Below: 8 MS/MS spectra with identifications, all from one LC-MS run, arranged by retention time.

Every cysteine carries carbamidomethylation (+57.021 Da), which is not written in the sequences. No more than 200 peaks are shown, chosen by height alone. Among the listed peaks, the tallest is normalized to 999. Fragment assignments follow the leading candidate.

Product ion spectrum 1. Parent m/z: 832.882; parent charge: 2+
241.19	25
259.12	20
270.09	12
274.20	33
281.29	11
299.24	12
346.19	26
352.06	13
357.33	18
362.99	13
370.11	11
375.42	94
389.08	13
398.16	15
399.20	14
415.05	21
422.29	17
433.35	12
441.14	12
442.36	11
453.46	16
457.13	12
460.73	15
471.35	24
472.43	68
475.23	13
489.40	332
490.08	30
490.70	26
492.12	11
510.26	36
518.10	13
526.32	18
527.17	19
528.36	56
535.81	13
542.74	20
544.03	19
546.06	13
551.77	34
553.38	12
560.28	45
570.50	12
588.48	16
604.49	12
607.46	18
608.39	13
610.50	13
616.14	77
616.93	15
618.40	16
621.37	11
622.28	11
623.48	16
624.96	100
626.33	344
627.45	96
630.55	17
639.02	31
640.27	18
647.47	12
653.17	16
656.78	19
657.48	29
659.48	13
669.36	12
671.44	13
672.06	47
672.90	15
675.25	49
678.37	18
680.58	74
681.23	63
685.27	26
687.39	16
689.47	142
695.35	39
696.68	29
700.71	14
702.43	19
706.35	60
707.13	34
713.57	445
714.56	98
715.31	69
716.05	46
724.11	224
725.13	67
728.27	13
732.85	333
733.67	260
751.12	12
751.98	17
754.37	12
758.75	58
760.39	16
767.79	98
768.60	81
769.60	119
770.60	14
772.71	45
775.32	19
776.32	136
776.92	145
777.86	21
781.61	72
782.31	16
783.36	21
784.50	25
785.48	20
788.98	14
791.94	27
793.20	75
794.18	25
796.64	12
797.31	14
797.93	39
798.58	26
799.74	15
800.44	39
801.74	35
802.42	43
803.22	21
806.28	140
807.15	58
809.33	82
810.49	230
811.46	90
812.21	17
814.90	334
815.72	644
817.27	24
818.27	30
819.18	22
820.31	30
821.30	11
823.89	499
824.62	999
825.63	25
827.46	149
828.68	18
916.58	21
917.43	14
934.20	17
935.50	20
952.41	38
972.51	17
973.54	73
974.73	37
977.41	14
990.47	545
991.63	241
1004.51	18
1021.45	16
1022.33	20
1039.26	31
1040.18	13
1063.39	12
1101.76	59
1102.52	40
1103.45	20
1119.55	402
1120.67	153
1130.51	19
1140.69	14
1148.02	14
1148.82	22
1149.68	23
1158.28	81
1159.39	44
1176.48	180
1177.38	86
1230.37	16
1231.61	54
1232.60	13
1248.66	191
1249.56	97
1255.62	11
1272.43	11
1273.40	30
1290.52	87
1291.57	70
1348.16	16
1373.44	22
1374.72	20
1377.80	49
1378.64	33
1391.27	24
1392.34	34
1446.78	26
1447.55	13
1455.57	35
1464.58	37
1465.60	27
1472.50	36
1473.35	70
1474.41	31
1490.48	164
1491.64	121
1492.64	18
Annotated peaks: 274.20 is y2, 375.42 is y3, 489.40 is y4, 626.33 is y5, 713.57 is y6, 827.46 is y7, 990.47 is y8, 1119.55 is y9, 560.28 is y9++, 1248.66 is y10, 624.96 is y10++, 689.47 is y11++, 1464.58 is y12, 732.85 is y12++, 776.32 is y13++, 675.25 is b6, 952.41 is b8, 1176.48 is b10, 1290.52 is b11, 471.35 is y4-H2O, 695.35 is y6-H2O, 973.54 is y8-NH3, 1231.61 is y10-NH3, 528.36 is b5-H2O, 820.31 is b7-H2O, 823.89 is precursor-H2O++, 627.45 is y5 13C, 714.56 is y6 13C, 821.30 is b7-H2O 13C, 974.73 is y8-NH3 13C, 991.63 is y8 13C, 1120.67 is y9 13C, 1177.38 is b10 13C, 1232.60 is y10-NH3 13C, 1249.56 is y10 13C, 1291.57 is b11 13C, 1465.60 is y12 13C
Putative peptide: LSSEEEYNSHNTVR
Confidence in the match: secure, 99%
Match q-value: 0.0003; Protein: UDP-glucose 4-epimerase (FXB42_16070, A0A5D0WIC9); Taxon: Acetobacterium wieringae

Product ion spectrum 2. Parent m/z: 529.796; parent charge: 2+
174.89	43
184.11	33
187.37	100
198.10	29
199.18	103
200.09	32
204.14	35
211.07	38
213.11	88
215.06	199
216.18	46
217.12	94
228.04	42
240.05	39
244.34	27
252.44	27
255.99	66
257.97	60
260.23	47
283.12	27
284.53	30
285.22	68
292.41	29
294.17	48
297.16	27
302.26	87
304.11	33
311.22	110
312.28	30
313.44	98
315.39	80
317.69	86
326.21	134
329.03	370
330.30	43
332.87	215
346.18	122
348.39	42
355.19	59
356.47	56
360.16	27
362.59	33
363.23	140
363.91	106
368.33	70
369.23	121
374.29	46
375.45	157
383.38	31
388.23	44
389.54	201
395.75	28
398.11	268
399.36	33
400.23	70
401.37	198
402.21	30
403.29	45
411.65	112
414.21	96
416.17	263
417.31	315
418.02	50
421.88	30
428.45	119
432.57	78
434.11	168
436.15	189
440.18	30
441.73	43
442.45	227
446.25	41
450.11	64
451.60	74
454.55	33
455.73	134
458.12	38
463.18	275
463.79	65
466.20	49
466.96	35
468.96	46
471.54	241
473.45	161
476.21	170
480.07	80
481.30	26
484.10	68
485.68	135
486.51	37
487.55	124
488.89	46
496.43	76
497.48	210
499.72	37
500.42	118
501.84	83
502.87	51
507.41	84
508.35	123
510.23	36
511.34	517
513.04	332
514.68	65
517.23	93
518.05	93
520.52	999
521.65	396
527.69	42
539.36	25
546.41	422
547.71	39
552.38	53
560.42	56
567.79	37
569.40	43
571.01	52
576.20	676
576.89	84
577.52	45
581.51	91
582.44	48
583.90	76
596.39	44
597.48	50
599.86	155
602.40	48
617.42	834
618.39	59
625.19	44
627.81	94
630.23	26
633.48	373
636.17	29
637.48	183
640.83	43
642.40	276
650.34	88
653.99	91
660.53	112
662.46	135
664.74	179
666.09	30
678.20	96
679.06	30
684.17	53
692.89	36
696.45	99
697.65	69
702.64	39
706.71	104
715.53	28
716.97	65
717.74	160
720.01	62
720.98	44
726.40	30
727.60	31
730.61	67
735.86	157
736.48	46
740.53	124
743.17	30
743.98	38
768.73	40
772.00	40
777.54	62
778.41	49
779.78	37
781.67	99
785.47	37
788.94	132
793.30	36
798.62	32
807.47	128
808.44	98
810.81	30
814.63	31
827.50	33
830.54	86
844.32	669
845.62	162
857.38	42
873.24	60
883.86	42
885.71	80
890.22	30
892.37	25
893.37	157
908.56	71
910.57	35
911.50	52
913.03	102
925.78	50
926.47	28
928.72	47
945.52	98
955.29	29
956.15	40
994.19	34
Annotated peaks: 346.18 is y3, 417.31 is y4, 546.41 is y5, 617.42 is y6, 844.32 is y8, 945.52 is y9, 473.45 is y9++, 215.06 is b2, 329.03 is b3, 442.45 is b4, 642.40 is b6, 311.22 is b3-H2O, 696.45 is b7-NH3, 520.52 is precursor-H2O++, 618.39 is y6 13C
Putative peptide: ITNLAEAAQK
Confidence in the match: secure, 99%
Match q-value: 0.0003

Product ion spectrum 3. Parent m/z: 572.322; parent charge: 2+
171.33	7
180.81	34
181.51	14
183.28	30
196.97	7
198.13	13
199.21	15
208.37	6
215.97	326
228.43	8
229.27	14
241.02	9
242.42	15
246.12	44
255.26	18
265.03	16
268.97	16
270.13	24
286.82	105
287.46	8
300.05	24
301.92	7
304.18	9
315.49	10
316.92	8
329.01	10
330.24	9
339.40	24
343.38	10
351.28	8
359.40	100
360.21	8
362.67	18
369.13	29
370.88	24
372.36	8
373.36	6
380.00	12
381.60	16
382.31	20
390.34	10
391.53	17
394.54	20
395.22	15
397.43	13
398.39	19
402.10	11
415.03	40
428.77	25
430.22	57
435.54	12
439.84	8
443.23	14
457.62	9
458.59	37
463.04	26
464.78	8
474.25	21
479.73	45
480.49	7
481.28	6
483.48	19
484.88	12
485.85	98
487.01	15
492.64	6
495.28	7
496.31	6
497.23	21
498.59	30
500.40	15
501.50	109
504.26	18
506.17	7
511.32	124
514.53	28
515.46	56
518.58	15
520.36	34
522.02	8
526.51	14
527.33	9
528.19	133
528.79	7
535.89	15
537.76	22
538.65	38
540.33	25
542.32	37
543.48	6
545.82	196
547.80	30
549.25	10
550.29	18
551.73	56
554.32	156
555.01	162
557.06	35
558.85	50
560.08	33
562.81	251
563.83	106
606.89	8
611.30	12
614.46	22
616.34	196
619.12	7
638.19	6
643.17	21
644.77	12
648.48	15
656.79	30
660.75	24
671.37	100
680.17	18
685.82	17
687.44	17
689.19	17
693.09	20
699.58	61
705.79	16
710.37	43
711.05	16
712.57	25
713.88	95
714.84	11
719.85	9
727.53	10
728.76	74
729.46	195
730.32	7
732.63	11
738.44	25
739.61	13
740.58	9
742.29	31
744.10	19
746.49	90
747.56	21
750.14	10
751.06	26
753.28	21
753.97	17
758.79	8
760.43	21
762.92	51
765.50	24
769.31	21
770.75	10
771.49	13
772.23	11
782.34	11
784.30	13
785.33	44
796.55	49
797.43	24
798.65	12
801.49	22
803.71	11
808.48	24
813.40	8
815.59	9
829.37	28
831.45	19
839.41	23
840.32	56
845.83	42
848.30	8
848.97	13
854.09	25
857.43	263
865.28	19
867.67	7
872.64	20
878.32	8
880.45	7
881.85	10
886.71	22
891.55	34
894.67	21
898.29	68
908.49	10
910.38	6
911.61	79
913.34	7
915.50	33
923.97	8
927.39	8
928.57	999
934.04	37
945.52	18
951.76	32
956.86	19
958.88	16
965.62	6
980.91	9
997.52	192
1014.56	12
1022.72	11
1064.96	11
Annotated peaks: 246.12 is y2, 359.40 is y3, 430.22 is y4, 501.50 is y5, 616.34 is y6, 729.46 is y7, 857.43 is y8, 928.57 is y9, 215.97 is b2, 286.82 is b3, 415.03 is b4, 528.19 is b5, 643.17 is b6, 785.33 is b8, 898.29 is b9, 997.52 is b10, 839.41 is y8-H2O, 270.13 is b3-NH3, 511.32 is b5-NH3, 360.21 is y3 13C, 730.32 is y7 13C
Putative peptide: SQAQIDAAIVK
Confidence in the match: secure, 99%
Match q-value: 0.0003; Protein: Ig domain-containing protein (FXB42_07885, A0A5D0WN88); Taxon: Acetobacterium wieringae

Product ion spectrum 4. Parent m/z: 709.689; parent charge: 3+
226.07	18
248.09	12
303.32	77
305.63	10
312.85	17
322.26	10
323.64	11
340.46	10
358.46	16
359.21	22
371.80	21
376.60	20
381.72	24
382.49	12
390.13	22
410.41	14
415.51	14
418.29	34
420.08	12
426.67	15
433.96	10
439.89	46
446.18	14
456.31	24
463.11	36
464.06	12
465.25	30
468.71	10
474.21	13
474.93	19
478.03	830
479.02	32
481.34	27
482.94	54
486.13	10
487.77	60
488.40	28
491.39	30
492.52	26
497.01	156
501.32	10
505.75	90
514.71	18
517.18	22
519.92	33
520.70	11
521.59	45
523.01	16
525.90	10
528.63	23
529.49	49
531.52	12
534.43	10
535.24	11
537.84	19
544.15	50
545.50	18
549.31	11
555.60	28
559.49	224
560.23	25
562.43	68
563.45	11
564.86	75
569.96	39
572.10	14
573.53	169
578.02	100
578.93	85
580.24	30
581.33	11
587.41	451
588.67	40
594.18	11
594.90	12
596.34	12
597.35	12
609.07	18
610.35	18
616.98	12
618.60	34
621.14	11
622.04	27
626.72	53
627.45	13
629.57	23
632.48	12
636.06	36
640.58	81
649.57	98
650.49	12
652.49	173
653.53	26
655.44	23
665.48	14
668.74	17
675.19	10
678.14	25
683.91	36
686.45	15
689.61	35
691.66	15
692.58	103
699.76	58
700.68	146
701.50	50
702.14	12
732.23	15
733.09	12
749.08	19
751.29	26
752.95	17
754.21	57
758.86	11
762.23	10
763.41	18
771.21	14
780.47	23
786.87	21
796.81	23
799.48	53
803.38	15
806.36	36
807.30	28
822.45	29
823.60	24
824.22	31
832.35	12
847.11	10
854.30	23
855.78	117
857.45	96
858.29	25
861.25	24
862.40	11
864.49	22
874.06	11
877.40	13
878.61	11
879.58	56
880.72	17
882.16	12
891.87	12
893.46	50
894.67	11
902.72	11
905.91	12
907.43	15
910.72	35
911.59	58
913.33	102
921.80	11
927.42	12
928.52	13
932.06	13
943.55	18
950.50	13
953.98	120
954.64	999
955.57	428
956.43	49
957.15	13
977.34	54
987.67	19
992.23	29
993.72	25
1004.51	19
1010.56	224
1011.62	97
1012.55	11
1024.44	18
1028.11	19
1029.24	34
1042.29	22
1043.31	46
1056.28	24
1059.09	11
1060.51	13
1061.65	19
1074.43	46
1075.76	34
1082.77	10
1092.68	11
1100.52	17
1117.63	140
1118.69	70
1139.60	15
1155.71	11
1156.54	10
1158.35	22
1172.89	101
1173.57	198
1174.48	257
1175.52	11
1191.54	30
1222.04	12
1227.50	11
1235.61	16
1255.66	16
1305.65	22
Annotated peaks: 303.32 is y2, 418.29 is y3, 857.45 is y7, 954.64 is y8, 478.03 is y8++, 1117.63 is y9, 559.49 is y9++, 652.49 is y11++, 911.59 is b10, 456.31 is b10++, 1010.56 is b11, 505.75 is b11++, 1173.57 is b12, 587.41 is b12++, 855.78 is b17++, 913.33 is b18++, 893.46 is b10-H2O, 497.01 is b11-H2O++, 858.29 is y7 13C, 955.57 is y8 13C, 1011.62 is b11 13C, 1118.69 is y9 13C
Putative peptide: AGVHSGDSISVYPPQTLDQR
Confidence in the match: probable, 90%
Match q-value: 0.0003; Protein: Carbamoyl phosphate synthase large chain (carB, A0ABY6HHP3); Taxon: Acetobacterium wieringae

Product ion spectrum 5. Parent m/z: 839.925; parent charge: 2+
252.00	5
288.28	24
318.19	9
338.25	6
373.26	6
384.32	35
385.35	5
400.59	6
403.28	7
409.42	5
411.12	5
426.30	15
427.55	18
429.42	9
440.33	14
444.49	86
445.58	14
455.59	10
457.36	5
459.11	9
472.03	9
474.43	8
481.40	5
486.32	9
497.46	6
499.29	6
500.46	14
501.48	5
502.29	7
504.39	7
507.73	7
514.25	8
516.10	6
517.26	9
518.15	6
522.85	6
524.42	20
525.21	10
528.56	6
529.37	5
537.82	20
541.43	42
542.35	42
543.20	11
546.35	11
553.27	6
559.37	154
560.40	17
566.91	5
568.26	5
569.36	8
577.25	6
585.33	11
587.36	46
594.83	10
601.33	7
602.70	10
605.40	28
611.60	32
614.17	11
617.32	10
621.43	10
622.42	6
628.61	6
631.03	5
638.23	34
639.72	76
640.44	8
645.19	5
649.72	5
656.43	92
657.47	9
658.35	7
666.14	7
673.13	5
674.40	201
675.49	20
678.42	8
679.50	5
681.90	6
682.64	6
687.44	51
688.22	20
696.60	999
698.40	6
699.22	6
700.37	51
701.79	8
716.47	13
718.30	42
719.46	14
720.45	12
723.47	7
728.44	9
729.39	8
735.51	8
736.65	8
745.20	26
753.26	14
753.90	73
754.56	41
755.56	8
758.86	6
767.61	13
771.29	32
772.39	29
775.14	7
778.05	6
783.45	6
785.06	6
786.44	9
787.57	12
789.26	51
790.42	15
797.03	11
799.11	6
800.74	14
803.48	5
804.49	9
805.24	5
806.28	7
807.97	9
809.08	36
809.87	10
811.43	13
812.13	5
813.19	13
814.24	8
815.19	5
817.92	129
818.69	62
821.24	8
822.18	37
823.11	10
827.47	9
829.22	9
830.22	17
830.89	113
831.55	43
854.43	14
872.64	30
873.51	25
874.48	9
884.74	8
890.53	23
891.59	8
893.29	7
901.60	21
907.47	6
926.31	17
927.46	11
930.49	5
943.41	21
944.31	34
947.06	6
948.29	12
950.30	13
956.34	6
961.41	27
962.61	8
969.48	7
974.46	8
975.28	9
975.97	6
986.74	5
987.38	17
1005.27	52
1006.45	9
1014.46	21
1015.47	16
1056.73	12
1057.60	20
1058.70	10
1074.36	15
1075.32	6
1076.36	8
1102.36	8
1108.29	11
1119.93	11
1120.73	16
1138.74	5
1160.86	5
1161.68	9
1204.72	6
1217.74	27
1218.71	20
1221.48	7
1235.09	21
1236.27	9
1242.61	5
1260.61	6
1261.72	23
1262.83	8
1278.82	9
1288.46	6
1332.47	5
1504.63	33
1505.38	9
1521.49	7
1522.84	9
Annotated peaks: 444.49 is y3, 559.37 is y4, 674.40 is y5, 961.41 is y8, 639.72 is y11++, 696.60 is y12++, 753.90 is y13++, 288.28 is b3, 605.40 is b6, 718.30 is b7, 1005.27 is b10, 1504.63 is b14, 656.43 is y5-H2O, 943.41 is y8-H2O, 944.31 is y8-NH3, 587.36 is b6-H2O, 700.37 is b7-H2O, 830.89 is precursor-H2O++, 445.58 is y3 13C, 560.40 is y4 13C, 657.47 is y5-H2O 13C, 675.49 is y5 13C, 719.46 is b7 13C, 1006.45 is b10 13C
Putative peptide: TADIGFLATDDDIRR
Confidence in the match: secure, 99%
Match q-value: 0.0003

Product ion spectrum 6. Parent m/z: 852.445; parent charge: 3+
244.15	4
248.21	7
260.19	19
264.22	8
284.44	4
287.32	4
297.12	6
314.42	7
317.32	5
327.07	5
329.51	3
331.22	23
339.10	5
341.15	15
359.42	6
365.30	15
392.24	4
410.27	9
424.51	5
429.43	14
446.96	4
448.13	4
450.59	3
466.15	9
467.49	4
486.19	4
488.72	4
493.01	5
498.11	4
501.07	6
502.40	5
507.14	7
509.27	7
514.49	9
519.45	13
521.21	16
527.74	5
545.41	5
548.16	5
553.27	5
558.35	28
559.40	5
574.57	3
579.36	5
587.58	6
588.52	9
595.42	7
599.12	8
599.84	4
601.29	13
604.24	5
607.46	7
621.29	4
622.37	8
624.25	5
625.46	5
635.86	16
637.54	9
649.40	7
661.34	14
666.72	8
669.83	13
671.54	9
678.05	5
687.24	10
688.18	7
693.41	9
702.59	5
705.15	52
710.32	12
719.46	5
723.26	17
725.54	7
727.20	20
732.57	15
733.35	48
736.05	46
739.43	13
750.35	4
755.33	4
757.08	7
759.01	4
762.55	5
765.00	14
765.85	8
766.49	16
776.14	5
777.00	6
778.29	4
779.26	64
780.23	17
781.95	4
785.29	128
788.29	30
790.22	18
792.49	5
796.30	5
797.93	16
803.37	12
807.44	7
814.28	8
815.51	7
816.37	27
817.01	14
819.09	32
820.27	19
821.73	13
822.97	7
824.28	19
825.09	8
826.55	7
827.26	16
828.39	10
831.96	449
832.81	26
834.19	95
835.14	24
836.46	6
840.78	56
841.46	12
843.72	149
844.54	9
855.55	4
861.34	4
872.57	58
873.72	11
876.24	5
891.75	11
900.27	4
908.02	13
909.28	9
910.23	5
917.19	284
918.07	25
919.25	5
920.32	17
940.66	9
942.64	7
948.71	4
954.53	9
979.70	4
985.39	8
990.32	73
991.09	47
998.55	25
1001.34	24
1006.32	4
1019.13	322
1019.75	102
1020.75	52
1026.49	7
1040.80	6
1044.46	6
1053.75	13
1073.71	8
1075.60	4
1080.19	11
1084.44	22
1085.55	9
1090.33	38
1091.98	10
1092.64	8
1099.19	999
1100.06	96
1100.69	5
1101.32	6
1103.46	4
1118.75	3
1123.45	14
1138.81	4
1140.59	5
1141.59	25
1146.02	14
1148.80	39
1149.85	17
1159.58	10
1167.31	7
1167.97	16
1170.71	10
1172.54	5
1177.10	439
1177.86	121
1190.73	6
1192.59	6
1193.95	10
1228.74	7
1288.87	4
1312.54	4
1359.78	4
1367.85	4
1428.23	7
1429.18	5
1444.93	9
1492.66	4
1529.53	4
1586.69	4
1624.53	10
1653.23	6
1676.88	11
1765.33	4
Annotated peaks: 872.57 is y8, 1141.59 is y10, 736.05 is y13++, 843.72 is y16++, 917.19 is y17++, 1019.13 is y19++, 1099.19 is y20++, 733.35 is y20+++, 1148.80 is y21++, 1177.10 is y22++, 785.29 is y22+++, 819.09 is y23+++, 998.55 is b10, 558.35 is b6-H2O, 331.22 is a4, 559.40 is b6-H2O 13C, 873.72 is y8 13C
Putative peptide: TTGVCGFFGASSIERLPTEIAITK
Confidence in the match: secure, 99%
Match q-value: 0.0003; Protein: Phosphoenolpyruvate hydrolase family protein (ACWI_08350, A0A1F2PK07); Taxon: Acetobacterium wieringae

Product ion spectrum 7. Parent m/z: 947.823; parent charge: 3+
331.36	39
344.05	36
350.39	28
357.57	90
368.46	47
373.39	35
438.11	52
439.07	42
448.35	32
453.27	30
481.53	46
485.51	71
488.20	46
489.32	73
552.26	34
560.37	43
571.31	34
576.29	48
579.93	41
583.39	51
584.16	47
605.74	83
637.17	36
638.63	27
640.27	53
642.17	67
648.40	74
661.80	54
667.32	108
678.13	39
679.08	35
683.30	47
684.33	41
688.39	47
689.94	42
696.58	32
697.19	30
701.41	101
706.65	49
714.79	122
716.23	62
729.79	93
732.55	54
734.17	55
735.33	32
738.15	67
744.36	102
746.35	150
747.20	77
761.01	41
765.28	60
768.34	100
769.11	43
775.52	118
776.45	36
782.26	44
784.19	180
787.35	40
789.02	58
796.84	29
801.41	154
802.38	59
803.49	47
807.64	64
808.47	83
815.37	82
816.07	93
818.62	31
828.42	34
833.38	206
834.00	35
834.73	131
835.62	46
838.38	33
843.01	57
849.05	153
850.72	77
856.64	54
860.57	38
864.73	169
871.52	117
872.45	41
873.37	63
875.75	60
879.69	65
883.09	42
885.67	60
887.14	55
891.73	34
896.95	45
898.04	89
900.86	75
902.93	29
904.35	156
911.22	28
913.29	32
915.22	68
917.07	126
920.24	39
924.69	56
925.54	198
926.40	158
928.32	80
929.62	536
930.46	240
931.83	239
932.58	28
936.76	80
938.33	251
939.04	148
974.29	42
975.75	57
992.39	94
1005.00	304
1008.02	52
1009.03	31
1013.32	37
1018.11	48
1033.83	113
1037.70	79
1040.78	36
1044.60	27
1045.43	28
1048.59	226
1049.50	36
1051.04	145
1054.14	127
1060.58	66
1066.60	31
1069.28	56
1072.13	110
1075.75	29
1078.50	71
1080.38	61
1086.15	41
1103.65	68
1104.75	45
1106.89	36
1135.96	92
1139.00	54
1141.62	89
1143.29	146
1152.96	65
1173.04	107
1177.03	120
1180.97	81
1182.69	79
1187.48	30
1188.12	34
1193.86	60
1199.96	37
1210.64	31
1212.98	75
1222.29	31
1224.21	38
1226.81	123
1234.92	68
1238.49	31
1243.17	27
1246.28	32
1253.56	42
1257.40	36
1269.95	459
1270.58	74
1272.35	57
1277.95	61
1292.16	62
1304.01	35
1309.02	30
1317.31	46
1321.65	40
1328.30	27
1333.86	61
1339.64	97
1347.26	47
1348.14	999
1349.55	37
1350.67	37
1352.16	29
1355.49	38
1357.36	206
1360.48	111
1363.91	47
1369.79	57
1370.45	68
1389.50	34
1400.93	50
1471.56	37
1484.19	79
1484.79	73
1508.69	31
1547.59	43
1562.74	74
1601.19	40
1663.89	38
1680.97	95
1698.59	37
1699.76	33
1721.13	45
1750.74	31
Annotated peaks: 489.32 is y4, 560.37 is y5, 746.35 is y7, 833.38 is y8, 1060.58 is y10, 1484.79 is y14, 808.47 is y15++, 784.19 is b15++, 1680.97 is b16, 1005.00 is b19++, 1048.59 is b20++, 1141.62 is b22++, 1177.03 is b23++, 1269.95 is b24++, 1348.14 is b26++, 815.37 is y8-H2O, 775.52 is b15-H2O++, 747.20 is y7 13C
Putative peptide: LAGLGQNDESLQMPIITNISGEAWGVK
Confidence in the match: probable, 90%
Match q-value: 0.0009

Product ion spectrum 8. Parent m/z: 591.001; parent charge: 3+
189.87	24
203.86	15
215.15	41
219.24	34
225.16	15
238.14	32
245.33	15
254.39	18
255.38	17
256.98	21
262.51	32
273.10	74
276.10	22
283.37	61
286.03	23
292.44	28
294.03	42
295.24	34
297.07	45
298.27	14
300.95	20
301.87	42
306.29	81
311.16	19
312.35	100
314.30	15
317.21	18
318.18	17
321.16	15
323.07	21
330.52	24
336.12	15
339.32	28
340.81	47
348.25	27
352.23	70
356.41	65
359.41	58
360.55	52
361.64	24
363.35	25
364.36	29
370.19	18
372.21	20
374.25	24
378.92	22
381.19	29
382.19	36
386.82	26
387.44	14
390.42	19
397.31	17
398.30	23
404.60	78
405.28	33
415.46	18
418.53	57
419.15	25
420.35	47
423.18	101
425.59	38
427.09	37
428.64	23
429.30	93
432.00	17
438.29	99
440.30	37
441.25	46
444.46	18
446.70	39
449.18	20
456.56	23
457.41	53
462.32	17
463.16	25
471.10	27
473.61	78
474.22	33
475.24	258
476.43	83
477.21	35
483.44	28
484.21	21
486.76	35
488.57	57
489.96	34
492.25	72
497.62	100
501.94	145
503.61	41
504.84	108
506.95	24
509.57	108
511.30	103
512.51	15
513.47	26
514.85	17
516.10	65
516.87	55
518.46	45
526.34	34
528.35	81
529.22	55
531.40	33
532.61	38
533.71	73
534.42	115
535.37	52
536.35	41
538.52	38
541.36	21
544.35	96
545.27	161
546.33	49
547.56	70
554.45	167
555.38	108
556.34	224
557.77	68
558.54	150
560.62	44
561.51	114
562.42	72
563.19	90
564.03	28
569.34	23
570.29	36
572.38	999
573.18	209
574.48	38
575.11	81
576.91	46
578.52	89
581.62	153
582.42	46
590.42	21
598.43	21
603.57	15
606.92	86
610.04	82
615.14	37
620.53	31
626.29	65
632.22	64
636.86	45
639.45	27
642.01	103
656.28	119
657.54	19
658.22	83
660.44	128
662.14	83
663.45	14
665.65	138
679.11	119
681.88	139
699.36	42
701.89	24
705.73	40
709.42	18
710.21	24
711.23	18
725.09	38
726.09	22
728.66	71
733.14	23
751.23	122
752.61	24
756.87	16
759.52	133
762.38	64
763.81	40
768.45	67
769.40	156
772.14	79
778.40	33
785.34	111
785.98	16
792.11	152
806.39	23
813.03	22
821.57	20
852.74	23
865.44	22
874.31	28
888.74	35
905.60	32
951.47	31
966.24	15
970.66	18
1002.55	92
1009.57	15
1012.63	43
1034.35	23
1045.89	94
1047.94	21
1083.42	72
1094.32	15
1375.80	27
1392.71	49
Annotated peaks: 545.27 is y5, 660.44 is y6, 759.52 is y7, 1002.55 is y9, 501.94 is y9++, 558.54 is y10++, 679.11 is y12++, 792.11 is y14++, 656.28 is b6, 769.40 is b7, 1012.63 is b9, 556.34 is b10++, 528.35 is y5-NH3, 546.33 is y5 13C
Putative peptide: STIIQLINEVDPSLTK
Confidence in the match: secure, 99%
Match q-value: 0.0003

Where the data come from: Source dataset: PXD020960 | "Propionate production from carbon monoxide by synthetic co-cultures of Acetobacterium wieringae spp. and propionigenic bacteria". Organisms in this study: Acetobacterium wieringae and Anaerotignum neopropionicum DSM 3847. Experimental condition: strain: Acetobacterium wieringae strain JM + Anaerotignum neopropionicum DSM 3847; material: cell pellet; treatment: carbon monoxide with 20 mM acetate; medium: basal medium with 1 mM formate, 0.1 g/L yeast extract, 20 mM acetate, CO/N2/CO2 (50:30:20) headspace; time: day 4; extract: SDS lysate, in-gel trypsin digest; fraction: gel slice 1. Proteolytic enzyme: trypsin. Instrument: LTQ Orbitrap; fragmentation: CID. Low-resolution MS/MS; allow 0.5 m/z on fragment masses.